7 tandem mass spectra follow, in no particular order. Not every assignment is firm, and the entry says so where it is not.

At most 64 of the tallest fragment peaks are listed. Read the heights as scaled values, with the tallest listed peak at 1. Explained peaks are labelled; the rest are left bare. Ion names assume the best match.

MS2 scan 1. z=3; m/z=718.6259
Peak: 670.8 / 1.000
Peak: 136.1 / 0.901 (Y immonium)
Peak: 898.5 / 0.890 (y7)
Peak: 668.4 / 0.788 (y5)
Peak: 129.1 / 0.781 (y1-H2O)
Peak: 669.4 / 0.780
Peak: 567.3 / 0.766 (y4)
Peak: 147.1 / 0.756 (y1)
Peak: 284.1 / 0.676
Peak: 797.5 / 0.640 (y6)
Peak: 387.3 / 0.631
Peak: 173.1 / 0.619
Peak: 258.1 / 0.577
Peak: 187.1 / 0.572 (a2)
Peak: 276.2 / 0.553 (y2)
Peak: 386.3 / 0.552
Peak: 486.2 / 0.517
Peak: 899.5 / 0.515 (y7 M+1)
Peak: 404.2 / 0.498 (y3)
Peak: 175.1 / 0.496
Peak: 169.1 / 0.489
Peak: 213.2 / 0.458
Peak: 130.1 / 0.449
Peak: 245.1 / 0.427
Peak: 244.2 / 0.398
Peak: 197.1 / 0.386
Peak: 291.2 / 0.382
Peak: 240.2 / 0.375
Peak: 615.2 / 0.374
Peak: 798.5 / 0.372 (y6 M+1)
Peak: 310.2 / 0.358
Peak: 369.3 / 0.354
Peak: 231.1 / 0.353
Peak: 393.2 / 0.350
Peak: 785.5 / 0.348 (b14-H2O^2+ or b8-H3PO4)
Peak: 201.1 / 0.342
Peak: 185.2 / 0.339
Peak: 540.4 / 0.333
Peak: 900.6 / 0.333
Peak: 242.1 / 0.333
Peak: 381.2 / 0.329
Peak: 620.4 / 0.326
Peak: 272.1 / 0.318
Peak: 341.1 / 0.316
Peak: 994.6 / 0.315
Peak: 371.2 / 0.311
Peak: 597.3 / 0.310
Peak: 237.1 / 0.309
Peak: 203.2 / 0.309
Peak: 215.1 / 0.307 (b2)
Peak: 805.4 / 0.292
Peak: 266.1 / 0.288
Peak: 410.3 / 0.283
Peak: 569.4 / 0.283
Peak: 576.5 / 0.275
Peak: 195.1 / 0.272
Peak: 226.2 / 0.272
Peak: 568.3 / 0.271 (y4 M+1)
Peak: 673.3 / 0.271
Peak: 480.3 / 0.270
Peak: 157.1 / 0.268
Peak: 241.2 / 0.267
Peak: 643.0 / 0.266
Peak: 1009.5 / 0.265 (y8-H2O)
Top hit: LTS(+79.97)IGSDEDEETETYQEK
Reliability: 45%
Next best: LTSIGS(+79.97)DEDEETETYQEK (confidence 40%); LT(+79.97)SIGSDEDEETETYQEK (confidence 10%)

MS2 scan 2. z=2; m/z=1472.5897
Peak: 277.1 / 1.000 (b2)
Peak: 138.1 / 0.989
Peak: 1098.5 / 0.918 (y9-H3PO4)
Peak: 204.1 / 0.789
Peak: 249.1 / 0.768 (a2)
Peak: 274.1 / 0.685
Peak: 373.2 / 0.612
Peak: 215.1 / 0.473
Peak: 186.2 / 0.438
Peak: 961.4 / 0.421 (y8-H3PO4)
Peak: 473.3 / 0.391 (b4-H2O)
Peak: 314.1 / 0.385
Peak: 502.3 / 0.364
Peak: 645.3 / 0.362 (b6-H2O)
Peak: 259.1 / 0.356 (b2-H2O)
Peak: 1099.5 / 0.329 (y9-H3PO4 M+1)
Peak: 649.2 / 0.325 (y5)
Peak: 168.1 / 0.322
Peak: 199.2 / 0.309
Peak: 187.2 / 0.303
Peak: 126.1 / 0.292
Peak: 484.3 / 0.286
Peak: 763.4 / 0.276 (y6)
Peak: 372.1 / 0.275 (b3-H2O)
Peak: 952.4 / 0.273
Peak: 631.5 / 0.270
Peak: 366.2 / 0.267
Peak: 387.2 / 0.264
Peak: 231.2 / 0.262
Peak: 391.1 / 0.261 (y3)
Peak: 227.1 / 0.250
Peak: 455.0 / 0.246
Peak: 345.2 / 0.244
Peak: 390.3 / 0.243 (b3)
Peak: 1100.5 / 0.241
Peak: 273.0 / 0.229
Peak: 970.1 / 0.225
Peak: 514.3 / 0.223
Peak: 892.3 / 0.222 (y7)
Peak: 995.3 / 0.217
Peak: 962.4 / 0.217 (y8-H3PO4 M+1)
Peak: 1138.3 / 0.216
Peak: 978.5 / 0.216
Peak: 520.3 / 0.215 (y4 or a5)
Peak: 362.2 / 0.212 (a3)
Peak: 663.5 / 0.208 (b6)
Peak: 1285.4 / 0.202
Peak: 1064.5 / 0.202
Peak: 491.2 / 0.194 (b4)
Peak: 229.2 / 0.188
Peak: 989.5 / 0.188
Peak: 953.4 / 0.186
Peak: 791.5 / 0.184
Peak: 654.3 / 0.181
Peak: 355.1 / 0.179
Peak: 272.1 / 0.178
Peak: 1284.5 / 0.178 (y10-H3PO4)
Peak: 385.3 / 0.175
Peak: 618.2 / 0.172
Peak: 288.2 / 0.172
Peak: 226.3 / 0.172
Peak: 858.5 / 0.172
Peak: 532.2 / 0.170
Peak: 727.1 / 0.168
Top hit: EFITGDVEPTDAESAWHS(+79.97)ENEEEDK
Reliability: 98%
Chemical formula: C121H175N30O54P
Backbone bonds with an ion: 8 of 24
Order not fixed by the main ion series: E1-F2, G5-D6, V7-S18, E23-K25

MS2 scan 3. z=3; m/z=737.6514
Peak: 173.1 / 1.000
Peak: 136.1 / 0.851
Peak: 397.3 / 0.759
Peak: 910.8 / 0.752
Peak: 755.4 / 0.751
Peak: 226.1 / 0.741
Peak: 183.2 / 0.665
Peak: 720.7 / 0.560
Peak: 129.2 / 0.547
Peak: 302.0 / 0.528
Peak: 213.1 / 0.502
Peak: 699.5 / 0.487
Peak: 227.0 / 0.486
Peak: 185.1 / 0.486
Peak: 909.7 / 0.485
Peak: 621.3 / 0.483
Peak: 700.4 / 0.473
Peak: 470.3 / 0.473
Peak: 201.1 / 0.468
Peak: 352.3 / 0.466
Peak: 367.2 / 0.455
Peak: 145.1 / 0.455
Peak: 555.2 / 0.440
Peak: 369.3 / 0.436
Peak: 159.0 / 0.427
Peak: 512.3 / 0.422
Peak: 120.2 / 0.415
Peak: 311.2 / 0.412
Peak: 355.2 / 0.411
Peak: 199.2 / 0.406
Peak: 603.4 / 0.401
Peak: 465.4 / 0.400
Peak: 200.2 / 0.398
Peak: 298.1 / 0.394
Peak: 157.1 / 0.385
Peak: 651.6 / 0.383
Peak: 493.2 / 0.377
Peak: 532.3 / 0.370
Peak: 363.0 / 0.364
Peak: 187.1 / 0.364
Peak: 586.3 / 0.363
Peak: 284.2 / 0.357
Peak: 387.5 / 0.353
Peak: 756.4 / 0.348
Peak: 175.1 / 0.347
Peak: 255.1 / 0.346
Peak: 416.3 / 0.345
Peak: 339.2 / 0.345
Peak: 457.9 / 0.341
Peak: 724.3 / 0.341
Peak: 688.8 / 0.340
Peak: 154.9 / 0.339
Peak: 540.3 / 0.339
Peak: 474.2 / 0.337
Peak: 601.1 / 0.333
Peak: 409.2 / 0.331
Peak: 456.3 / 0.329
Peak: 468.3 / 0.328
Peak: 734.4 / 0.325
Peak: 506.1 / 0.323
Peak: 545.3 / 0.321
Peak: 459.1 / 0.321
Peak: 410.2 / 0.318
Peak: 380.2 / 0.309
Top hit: not identified

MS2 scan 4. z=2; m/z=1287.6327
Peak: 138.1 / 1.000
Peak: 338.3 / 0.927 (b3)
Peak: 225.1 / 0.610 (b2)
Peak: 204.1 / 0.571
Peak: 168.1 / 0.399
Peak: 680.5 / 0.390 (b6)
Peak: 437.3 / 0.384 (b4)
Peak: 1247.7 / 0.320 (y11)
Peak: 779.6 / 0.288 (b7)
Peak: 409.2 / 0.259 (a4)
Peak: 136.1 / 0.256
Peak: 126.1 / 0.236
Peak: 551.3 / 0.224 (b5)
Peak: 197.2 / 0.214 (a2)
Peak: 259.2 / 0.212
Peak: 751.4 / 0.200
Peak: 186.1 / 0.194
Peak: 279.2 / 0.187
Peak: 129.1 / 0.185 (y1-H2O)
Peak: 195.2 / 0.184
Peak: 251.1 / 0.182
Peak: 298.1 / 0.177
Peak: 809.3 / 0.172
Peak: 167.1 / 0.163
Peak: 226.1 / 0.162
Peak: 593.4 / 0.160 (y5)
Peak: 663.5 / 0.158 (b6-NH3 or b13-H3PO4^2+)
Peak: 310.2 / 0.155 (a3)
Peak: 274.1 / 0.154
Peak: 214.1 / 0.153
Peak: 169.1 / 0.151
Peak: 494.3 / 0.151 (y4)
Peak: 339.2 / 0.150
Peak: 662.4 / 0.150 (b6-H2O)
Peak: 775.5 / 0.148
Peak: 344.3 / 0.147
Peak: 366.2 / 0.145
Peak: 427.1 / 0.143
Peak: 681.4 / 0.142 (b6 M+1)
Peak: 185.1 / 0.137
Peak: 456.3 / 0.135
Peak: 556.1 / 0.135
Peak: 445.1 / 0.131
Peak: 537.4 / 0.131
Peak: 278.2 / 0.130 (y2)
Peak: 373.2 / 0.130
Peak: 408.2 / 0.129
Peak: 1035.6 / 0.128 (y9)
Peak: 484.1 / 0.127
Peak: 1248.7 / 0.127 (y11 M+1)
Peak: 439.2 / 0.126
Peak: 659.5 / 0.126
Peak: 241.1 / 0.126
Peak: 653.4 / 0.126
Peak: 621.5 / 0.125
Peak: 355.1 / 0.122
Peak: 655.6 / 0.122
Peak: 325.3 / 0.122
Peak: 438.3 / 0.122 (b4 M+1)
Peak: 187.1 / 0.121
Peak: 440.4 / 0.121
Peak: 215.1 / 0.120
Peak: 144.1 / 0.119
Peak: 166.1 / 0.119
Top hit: SHLVNEVPVLAS(+79.97)PDLLSEVSEMK via the M+1 peak
Reliability: 98%
Chemical formula: C109H182N27O40PS
Backbone bonds with an ion: 11 of 22
Order not fixed by the main ion series: S1-H2, P8-S12, P13-D14, L15-E18, S20-E21, M22-K23

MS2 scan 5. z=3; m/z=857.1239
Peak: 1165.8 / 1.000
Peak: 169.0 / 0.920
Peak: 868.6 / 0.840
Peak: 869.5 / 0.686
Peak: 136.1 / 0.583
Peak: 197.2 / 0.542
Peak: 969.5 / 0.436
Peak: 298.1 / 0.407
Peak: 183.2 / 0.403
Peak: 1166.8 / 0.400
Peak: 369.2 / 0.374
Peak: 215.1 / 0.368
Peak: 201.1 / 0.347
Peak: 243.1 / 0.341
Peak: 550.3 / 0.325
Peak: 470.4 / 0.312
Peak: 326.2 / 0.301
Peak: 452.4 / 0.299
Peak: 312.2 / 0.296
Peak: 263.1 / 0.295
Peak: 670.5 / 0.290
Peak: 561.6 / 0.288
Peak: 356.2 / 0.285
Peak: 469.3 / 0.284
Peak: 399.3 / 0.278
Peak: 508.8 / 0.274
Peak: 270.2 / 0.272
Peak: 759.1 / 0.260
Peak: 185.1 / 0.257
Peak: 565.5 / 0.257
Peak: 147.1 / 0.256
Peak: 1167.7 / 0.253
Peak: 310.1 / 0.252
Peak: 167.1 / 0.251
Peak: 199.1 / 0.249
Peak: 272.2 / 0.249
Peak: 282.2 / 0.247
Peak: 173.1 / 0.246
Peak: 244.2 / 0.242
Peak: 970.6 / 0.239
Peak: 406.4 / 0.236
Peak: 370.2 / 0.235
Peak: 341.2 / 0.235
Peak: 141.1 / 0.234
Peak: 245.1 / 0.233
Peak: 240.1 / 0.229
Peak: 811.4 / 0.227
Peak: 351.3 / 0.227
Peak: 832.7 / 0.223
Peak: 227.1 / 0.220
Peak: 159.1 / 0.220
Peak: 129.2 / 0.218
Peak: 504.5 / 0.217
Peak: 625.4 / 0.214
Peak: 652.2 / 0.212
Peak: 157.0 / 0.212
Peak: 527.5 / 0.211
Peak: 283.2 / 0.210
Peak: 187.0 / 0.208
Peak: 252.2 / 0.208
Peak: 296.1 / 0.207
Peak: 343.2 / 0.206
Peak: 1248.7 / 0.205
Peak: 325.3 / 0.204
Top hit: unidentified

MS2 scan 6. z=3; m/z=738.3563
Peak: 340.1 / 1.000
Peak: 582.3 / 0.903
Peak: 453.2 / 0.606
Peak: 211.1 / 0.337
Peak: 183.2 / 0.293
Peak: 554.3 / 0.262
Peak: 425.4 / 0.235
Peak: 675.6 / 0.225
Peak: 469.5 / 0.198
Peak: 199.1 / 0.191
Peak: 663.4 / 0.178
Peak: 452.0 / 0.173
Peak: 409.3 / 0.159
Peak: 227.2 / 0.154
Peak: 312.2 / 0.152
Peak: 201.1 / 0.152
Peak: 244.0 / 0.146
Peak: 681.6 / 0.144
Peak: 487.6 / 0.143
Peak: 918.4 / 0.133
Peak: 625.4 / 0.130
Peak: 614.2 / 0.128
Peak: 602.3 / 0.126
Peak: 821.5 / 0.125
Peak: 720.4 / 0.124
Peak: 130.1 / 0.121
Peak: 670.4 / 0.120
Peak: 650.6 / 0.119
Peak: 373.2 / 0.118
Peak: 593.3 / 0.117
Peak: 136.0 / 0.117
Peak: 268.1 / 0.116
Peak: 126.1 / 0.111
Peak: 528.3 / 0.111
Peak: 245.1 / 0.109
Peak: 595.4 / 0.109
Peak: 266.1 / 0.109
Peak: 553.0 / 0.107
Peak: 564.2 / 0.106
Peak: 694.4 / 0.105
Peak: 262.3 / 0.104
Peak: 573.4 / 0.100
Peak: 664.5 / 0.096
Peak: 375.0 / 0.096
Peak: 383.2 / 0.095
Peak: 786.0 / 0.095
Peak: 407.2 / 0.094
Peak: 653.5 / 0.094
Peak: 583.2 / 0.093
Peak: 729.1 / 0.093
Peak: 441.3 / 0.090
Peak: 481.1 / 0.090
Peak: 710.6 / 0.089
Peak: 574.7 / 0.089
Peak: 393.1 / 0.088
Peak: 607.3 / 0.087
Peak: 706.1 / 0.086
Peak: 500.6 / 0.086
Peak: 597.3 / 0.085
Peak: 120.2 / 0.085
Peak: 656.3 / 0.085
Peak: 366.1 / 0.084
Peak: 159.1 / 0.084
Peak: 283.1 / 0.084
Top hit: not identified

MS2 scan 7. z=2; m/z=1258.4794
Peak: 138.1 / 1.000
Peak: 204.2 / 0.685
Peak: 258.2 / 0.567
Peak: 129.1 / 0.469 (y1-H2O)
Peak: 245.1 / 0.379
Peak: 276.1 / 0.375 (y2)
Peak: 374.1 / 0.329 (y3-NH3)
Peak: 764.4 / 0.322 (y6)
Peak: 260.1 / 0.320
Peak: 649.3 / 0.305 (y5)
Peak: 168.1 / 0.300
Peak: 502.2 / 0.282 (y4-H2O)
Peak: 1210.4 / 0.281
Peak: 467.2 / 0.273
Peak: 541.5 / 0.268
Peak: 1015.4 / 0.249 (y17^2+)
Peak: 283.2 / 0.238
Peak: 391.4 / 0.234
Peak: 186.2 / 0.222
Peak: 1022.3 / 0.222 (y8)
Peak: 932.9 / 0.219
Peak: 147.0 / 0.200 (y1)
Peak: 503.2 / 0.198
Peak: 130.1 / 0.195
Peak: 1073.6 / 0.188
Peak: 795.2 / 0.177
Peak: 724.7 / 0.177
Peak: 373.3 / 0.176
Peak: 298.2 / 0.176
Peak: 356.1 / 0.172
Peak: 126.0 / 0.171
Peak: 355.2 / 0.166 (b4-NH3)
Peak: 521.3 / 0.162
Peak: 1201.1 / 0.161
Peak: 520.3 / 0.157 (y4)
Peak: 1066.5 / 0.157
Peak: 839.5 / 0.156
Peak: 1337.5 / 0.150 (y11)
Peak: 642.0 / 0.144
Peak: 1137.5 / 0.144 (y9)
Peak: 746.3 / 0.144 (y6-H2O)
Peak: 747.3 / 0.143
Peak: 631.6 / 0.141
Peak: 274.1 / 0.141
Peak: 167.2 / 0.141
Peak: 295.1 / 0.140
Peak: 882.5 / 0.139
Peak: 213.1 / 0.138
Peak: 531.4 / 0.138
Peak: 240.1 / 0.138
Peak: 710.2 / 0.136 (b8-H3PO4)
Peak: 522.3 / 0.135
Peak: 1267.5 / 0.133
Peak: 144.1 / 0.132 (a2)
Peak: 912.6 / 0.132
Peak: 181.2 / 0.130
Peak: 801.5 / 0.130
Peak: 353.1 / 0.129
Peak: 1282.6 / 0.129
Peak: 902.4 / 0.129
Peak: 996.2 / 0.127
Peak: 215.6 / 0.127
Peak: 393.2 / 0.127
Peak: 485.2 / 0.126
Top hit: NGSLDS(+79.97)PGKQDAEDEEDEEDEK
Reliability: 75%
Next best: NGS(+79.97)LDSPGKQDAEDEEDEEDEK (confidence 25%)

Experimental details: The specimen is from Mus musculus. Recorded on Orbitrap Fusion Lumos. Low-resolution MS/MS; allow 0.5 m/z on fragment masses.